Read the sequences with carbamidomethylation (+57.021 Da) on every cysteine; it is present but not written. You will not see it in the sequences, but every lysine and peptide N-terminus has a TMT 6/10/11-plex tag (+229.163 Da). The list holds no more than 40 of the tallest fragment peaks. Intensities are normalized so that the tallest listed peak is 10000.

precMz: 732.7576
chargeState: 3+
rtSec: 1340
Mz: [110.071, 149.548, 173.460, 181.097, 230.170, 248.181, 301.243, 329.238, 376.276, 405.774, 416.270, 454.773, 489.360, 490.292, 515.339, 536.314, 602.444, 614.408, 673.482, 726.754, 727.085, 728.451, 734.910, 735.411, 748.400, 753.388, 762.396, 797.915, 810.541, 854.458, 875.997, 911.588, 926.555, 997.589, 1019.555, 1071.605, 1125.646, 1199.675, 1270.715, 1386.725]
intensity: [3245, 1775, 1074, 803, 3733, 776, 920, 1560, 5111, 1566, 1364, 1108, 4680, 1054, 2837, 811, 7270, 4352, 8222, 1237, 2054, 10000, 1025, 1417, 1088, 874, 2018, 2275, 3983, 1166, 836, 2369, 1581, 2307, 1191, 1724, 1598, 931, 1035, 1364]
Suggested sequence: VSVVNPTAQCTHALLK (prob. 0.99)
PTMs: only the fixed ones
Theoretical neutral mass: 2195.2502 Da
Precursor error: +0.3 ppm
Backbone bonds with an ion: 14 of 15
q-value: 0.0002
Measured neutral mass: 2195.251 Da
Residues the ladder does not order: P6-T7
Ion assignments: y1 +K 376.28, y2 +L 489.36, y3 +L 602.44, y4 +A 673.48, y5 +H 810.54, y5++ 405.77, y6 +T 911.59, y7++ +C 536.31, y8 +Q 1199.68, y9 +A 1270.72, y11++ +PT 734.91, b1 +V 329.24, b2 +S 416.27, b3 +V 515.34, b4 +V 614.41, b5 +N 728.45, b7 +PT 926.56, b8 +A 997.59, b9 +Q 1125.65, b11 +CT 1386.73, b12++ +H 762.40, b13++ +A 797.92, b14++ +L 854.46, b12-H2O++ 753.39, a1 301.24, precursor-H2O+++ 726.75, precursor-NH3+++ 727.09, imm. H 110.07, whole tag 230.17, y11++ M+1 735.41

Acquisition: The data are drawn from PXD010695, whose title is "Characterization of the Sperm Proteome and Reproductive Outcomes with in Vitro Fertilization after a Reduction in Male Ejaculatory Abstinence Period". The specimen is from Homo sapiens. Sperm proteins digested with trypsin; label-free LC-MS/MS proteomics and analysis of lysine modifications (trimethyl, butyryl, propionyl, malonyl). Recorded for this sample: material: sperm from semen; clinical group: normal. Digestion of the proteins employed trypsin. Instrument = Orbitrap Fusion; fragmentation = HCD.